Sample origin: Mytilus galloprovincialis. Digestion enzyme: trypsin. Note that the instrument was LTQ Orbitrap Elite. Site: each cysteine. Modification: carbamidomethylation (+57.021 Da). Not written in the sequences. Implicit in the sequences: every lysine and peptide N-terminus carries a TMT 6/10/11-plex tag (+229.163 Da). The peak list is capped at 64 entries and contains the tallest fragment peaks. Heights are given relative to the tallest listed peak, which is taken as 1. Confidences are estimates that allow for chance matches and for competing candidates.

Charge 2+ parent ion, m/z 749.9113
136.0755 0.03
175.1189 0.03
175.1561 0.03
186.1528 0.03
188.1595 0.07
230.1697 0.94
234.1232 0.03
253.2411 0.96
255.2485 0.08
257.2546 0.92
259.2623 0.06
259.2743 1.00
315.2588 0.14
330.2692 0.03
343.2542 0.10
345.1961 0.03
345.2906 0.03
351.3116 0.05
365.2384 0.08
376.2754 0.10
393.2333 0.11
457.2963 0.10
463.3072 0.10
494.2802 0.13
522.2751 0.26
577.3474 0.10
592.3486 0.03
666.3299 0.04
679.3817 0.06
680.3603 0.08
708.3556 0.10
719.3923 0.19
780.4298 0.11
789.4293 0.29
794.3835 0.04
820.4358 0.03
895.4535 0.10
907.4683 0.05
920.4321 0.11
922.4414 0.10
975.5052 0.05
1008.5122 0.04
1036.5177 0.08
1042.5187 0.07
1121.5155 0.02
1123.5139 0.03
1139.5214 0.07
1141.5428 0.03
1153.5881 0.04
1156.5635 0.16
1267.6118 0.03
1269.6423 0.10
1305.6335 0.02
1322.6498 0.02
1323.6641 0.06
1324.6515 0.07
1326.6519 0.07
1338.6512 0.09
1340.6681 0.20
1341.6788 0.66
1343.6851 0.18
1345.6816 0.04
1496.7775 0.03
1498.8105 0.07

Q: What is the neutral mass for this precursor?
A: From (m/z − 1.00728) × 2 we get 1497.808 Da.

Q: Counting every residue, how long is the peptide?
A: Residue count: 9.

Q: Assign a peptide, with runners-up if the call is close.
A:
1. INFDTSESK - 99%

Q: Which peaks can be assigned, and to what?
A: 376.2754 (y1), 463.3072 (y2), 592.3486 (y3), 679.3817 (y4), 780.4298 (y5), 895.4535 (y6), 1042.5187 (y7), 1156.5635 (y8), 343.2542 (b1), 457.2963 (b2), 719.3923 (b4), 820.4358 (b5), 907.4683 (b6), 1036.5177 (b7), 315.2588 (a1), 1008.5122 (a7), 1498.8105 (prec), 230.1697 (cleaved tag)
Likely also present: YEWPDSNK, charge 2, m/z 748.89; its peaks: 522.2751 (b2), 577.3474 (y3), 708.3556 (b3), 789.4293 (y5), 920.4321 (b5), 975.5052 (y6), 1121.5155 (b7)